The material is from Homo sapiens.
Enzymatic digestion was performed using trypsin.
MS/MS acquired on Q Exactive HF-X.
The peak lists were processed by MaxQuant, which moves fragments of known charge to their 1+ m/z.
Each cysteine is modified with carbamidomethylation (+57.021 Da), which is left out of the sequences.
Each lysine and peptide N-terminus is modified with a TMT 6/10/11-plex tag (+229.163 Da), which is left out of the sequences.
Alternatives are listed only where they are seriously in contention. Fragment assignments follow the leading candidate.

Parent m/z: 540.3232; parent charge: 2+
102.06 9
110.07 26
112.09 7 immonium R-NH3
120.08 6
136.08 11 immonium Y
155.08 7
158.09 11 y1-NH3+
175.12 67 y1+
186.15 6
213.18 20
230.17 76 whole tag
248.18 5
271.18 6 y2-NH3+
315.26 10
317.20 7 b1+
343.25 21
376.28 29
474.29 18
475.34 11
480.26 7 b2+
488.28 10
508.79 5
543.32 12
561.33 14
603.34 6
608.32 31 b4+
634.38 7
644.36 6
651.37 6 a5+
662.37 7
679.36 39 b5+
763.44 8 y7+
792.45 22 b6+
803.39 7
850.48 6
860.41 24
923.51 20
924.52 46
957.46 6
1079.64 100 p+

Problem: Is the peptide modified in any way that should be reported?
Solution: Negative.

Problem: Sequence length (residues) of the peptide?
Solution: 8 residues in total.

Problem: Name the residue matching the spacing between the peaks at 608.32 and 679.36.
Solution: The separation is 71.04, consistent with alanine (A) at residue mass 71.04.

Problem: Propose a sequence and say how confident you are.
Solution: SYGAALLR - high

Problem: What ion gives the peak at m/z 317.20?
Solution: The signal at m/z 317.20 corresponds to b1+, namely the first residue (S), charge 1+.

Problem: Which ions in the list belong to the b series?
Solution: b1, b2, b4, b5 and b6.